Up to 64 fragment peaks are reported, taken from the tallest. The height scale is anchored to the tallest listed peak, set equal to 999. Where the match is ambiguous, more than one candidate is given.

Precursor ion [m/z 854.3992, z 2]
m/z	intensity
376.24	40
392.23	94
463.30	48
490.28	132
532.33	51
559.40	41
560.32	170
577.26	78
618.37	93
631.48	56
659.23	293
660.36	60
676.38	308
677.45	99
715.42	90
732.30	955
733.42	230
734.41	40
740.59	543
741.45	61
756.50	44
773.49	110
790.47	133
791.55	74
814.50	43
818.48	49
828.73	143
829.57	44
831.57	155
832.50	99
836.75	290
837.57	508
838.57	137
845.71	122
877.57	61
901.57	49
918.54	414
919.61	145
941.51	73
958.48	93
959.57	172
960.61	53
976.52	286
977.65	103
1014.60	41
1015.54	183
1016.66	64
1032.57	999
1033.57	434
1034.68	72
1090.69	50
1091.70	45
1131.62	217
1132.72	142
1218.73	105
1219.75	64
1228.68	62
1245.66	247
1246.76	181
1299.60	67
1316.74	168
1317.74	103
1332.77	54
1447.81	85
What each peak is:
* 376.24 = y3 +DNK
* 490.28 = y4 +N
* 618.37 = y5 +Q
* 732.30 = y6 +N
* 831.57 = y7 +V
* 918.54 = y8 +S
* 1032.57 = y9 +N
* 1131.62 = y10 +V
* 1245.66 = y11 +N
* 1316.74 = y12 +A
* 740.59 = y13++ +Y
* 392.23 = b3 +VEY
* 463.30 = b4 +A
* 577.26 = b5 +N
* 676.38 = b6 +V
* 790.47 = b7 +N
* 877.57 = b8 +S
* 976.52 = b9 +V
* 1090.69 = b10 +N
* 1218.73 = b11 +Q
* 1332.77 = b12 +N
* 1447.81 = b13 +D
* 715.42 = y6-NH3
* 814.50 = y7-NH3
* 901.57 = y8-NH3
* 1014.60 = y9-H2O
* 1015.54 = y9-NH3
* 1228.68 = y11-NH3
* 1299.60 = y12-NH3
* 559.40 = b5-H2O
* 560.32 = b5-NH3
* 773.49 = b7-NH3
* 958.48 = b9-H2O
* 959.57 = b9-NH3
* 659.23 = b6-NH3 or y12++
* 845.71 = precursor-H2O++
* 677.45 = b6 isotope
* 733.42 = y6 isotope
* 791.55 = b7 isotope
* 832.50 = y7 isotope
* 919.61 = y8 isotope
* 960.61 = b9-NH3 isotope
* 977.65 = b9 isotope
* 1016.66 = y9-NH3 isotope
* 1033.57 = y9 isotope
* 1132.72 = y10 isotope
* 1219.75 = b11 isotope
* 1246.76 = y11 isotope
* 1317.74 = y12 isotope
Rank 1: VEYANVNSVNQNDNK (secure)
Calculated monoisotopic mass: 1706.7860 Da | Precursor mass error: -1.3 ppm | Bond coverage: 12 of 14 | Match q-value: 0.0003 | Protein: Solute-binding lipoprotein (CD630_11310, Q18AZ4) | Location: 350-364 | Protein's organism: Clostridioides difficile | Neutral mass: 1706.784 Da | Order not shown by the fragments: V1-E2, N14-K15

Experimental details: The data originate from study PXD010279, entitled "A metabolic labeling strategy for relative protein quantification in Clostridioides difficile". The sample was prepared from Clostridioides difficile 630. The protease here was trypsin. The fragmentation method was CID, and the measurements were made on LTQ Orbitrap Velos. The fragment scans are low resolution (about ±0.5 m/z).